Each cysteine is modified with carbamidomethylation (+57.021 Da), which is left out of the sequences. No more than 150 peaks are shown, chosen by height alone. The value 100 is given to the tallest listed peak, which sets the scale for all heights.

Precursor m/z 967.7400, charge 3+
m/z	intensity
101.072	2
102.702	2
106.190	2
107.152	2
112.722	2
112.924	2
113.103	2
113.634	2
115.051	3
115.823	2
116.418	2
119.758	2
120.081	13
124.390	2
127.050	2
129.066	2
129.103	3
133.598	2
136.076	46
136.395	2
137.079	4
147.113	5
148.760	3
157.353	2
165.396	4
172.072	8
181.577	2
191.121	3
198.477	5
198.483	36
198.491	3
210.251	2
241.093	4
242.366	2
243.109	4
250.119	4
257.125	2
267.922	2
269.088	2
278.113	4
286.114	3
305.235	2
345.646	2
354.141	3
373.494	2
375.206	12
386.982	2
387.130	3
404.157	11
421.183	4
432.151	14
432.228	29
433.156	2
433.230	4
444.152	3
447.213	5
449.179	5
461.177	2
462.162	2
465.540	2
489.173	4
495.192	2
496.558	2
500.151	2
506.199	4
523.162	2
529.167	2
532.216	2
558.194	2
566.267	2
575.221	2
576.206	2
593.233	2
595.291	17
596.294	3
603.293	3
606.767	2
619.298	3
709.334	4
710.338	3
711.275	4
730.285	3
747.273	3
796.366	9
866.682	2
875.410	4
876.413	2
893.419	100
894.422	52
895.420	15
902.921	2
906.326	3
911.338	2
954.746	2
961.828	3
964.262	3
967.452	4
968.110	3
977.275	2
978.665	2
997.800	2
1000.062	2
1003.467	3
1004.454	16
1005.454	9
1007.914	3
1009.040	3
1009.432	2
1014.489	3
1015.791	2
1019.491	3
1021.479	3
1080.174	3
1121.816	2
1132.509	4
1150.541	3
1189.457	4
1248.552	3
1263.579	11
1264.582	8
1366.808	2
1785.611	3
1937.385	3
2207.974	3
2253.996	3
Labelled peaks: 101.072 immonium Q, 115.051 b2+, 120.081 immonium F, 129.103 y1-H2O+, 136.076 immonium Y, 137.079 immonium Y isotope, 147.113 y1+, 172.072 b3+, 243.109 internal NQ, 250.119 internal NY-CO, 257.125 internal QQ, 269.088 b4-NH3+, 278.113 internal NY, 286.114 b4+, 375.206 y3+, 421.183 a5+, 432.151 b5-NH3+, 432.228 y4+, 433.156 b5-NH3+ isotope, 433.230 y4+ isotope, 447.213 y8++, 449.179 b5+, 489.173 b6-NH3+, 506.199 b6+, 566.267 y10-H2O++, 575.221 b7-H2O+, 576.206 b7-NH3+, 593.233 b7+, 595.291 y5+, 596.294 y5+ isotope, 709.334 y6+, 710.338 y6+ isotope, 747.273 b9-NH3+, 796.366 y7+, 875.410 y8-H2O+, 876.413 y8-H2O+ isotope, 893.419 y8+, 894.422 y8+ isotope, 895.420 y8+ 2nd isotope, 1003.467 y9-H2O+, 1004.454 y9-NH3+, 1005.454 y9-NH3+ isotope, 1021.479 y9+, 1132.509 y10-NH3+, 1263.579 y11+, 1264.582 y11+ isotope
Interpretation: GGGNYGSGNYNDFGNYNQQPSNYGPMK with an M+1 precursor - 85%
PTMs: none
Molecular formula: C124H170N36O44S
Matched intensity: 66%
Source protein: Heterogeneous nuclear ribonucleoproteins A2/B1 (HNRNPA2B1, P22626)
Residues: 291-317
Organism: Homo sapiens
Precursor neutral mass: 2900.198 Da (M+1 peak)
Residues the ladder does not order: G8-Y16, N17-Q18, P25-M26

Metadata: The sample analysed here came from Homo sapiens. Sample conditions: strain: HEK293; material: cells; fraction: 09. Note that fragmentation was by HCD.